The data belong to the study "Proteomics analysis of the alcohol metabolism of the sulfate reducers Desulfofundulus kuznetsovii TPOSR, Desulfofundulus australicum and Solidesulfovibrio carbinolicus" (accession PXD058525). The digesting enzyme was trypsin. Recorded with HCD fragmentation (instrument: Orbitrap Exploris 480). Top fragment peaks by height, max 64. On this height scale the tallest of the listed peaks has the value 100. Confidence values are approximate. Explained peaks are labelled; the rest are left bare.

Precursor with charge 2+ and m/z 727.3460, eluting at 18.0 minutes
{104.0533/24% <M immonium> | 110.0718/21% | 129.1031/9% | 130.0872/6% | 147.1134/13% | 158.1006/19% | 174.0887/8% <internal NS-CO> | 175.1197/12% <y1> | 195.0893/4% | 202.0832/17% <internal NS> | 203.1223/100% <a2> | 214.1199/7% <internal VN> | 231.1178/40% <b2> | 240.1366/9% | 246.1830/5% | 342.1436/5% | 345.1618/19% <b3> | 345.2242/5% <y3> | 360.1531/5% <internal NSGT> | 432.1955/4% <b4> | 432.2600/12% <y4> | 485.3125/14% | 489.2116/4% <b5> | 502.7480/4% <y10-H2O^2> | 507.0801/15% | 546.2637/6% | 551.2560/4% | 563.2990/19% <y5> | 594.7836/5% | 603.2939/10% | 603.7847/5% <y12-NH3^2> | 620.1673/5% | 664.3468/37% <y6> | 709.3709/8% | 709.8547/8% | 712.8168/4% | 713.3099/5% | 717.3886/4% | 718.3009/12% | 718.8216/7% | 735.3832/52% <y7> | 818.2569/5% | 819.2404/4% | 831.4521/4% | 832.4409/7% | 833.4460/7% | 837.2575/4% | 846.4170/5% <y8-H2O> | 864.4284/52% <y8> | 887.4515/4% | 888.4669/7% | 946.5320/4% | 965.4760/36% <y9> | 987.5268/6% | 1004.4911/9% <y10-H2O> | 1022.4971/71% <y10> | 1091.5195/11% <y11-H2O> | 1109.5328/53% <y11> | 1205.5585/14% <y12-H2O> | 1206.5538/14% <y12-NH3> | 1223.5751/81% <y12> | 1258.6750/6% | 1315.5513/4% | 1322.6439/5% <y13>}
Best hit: MVNSGTEATMSAVR (0.99)
PTMs: none | Monoisotopic mass: 1452.6701 Da | Mass error: +5.1 ppm | Matched intensity: 74% | Backbone bonds with an ion: 12 of 13 | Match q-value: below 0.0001 | Source protein: Glutamate-1-semialdehyde 2,1-aminomutase (hemL, A0A4P6HX69) | Location: 111-124 | Measured neutral mass: 1452.677 Da